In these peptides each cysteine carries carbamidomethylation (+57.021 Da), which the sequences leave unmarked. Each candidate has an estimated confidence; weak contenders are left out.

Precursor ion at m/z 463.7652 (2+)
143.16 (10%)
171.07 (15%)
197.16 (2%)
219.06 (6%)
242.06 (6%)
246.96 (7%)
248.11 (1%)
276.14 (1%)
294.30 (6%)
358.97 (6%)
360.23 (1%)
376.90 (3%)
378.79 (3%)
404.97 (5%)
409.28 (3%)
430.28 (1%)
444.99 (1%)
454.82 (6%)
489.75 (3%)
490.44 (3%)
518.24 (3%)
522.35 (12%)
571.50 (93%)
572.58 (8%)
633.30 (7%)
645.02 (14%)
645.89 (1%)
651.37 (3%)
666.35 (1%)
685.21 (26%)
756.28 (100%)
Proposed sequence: GIAYIDFK (confidence 99%)
Mods: none
Monoisotopic mass: 925.4909 Da
Error: +26.9 ppm
Intensity explained: 56%
Cleavages seen: 5 of 7
Protein match: Nucleolin 1 (Os08g0192900, Q6Z1C0)
Order taken from the database: G1-I2, F7-K8
Fragment annotation:
| m/z | ion |
|---|---|
| 143.16 | a2 |
| 171.07 | b2 |
| 242.06 | b3 |
| 294.30 | y2 |
| 378.79 | y6²⁺ |
| 404.97 | b4 |
| 409.28 | y3 |
| 454.82 | parent-H2O²⁺ |
| 518.24 | b5 |
| 522.35 | y4 |
| 633.30 | b6 |
| 685.21 | y5 |
| 756.28 | y6 |

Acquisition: Source species: Oryza sativa. Shotgun proteogenomics of undifferentiated cultured rice cells to build a proteome database that maps peptides to the rice genome and finds novel gene features. Tryptic digests were analysed unfractionated or after strong cation exchange or isoelectric focusing fractionation. Tryptic digests of cultured rice cell proteins, optionally fractionated by SCX or IEF; nanoLC-MS/MS on an LTQ Orbitrap hybrid ion trap-orbitrap. Experimental condition: material: undifferentiated cultured cells; extract: tryptic digest; fraction: SCX fraction 5. Digestion of the proteins employed trypsin. Recorded on LTQ Orbitrap. Fragment tolerance: 0.5 m/z.